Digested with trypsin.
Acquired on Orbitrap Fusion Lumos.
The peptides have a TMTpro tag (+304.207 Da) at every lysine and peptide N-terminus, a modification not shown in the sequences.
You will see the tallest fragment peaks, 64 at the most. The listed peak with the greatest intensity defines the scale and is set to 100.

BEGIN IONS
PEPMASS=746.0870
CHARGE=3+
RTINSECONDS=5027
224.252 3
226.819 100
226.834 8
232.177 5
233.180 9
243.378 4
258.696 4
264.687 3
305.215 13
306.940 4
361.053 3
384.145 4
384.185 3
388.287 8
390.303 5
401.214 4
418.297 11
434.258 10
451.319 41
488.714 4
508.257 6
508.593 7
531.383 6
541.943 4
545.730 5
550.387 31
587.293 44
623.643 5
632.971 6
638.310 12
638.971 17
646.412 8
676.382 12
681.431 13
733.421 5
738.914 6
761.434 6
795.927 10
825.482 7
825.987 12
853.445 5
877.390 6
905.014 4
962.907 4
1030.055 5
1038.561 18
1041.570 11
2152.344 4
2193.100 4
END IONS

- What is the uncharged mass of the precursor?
  From (m/z − 1.00728) × 3 we get 2235.239 Da.

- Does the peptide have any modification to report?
  Yes - deamidation on N3.

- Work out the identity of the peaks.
  401.214 y3 +PER | 587.293 y4 +W | 795.927 y10++ | 853.445 y11++ +N(+0.98) | 418.297 b1 +L | 531.383 b2 +L | 646.412 b3 +N(+0.98) | 761.434 b4 +D | 825.482 b9++ | 384.185 y3-NH3 | 390.303 a1 | 305.215 intact tag | 825.987 b9++ M+1

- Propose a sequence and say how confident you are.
  LLN(+0.98)DLDKLDWPER
Confidence: 0.99

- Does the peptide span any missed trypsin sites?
  It contains 1, located after K7.

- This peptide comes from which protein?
  Leucine--tRNA ligase (leuS, Q6MQU3), residues 201 to 213.

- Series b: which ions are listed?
  b1, b2, b3, b4 and b9.